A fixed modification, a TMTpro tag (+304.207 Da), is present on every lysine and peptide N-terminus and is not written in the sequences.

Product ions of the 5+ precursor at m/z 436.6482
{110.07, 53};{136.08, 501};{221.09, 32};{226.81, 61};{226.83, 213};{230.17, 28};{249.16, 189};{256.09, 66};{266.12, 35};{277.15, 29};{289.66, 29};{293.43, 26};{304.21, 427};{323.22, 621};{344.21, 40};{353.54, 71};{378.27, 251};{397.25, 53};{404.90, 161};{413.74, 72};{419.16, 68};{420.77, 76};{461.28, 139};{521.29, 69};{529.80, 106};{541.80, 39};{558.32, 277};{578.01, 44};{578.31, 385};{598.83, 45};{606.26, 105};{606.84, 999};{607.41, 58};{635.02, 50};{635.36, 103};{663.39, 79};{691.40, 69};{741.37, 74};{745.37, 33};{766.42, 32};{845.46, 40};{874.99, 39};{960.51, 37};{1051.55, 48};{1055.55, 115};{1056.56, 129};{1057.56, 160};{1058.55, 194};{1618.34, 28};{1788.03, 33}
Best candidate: IYGDTIPGHQADKR [0.99]
Modified residues: only the fixed ones
Formula: C84[13C]14H157N23[15N]4O28
Bonds covered: 7 of 13
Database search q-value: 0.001
Precursor neutral mass: 2178.205 Da
Ion assignments: immonium H 110.07; immonium Y 136.08; int(YG) 221.09; int(HQ) 266.12; y(2)++ 304.21; y(6)+++ 353.54; y(4)++ 397.25; y(8)+++ 404.90; y(5)++ 461.28; y(6)-NH3++ 521.29; y(6)++ 529.80; y(7)++ 558.32; int(PGHQAD) 606.26; y(8)++ 606.84; y(9)++ 663.39

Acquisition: Peptides were generated by digestion with trypsin. The mass spectrometer was Orbitrap Fusion Lumos.